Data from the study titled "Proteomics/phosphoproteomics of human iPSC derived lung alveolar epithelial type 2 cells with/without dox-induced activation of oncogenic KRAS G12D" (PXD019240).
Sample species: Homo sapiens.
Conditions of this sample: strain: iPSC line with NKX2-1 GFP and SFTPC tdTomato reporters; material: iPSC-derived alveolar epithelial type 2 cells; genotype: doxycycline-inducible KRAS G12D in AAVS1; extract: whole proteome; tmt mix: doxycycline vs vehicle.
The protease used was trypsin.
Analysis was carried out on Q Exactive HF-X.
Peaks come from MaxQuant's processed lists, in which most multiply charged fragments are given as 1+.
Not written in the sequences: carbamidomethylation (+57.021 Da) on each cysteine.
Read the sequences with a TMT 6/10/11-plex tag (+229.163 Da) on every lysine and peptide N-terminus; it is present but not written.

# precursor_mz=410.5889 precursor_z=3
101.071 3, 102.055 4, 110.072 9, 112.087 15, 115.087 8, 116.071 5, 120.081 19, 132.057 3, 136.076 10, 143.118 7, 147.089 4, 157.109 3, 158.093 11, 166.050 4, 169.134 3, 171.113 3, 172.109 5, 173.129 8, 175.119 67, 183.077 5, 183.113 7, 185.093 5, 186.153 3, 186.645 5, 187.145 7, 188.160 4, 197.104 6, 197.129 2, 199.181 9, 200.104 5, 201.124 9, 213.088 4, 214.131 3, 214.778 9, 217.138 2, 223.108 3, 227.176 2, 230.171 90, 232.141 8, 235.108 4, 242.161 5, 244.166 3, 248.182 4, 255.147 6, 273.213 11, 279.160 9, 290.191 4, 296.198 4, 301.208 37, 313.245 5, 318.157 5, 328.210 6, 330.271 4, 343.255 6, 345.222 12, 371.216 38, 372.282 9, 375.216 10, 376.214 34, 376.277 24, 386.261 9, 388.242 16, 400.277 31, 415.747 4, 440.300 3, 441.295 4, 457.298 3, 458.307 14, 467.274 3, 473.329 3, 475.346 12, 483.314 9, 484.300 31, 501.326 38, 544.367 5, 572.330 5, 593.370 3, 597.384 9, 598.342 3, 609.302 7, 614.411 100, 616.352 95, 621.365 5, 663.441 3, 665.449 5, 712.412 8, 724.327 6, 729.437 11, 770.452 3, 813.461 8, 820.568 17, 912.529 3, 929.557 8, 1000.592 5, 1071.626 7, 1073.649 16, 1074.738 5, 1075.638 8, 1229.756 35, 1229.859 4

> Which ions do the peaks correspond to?
  175.119 y1 +R
  388.242 y3 +GR
  614.411 y5 +LL
  415.747 y7++ +TD
  929.557 y8 +V
  301.208 b1 +A
  400.277 b2 +V
  501.326 b3 +T
  616.352 b4 +D
  729.437 b5 +L
  157.109 y1-H2O
  158.093 y1-NH3
  371.216 y3-NH3
  484.300 y4-NH3
  597.384 y5-NH3
  712.412 y6-NH3
  813.461 y7-NH3
  912.529 y8-NH3
  483.314 b3-H2O
  598.342 b4-H2O
  273.213 a1
  372.282 a2
  473.329 a3
  1229.756 precursor
  143.118 int(LG-CO)
  171.113 int(LG)
  173.129 int(VT-CO)
  183.113 int(VT-H2O)
  199.181 int(LL-CO)
  201.124 int(VT)
  214.131 int(GR)
  227.176 int(LL)
  440.300 int(LLGR)
  112.087 imm(R-NH3)
  230.171 whole tag

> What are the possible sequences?
AVTDLLGRR 99%

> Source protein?
Actin nucleation-promoting factor WASL (WASL, O00401), residues 133 to 141.

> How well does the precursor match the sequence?
Calculated m/z: 410.5891; error: -0.5 ppm.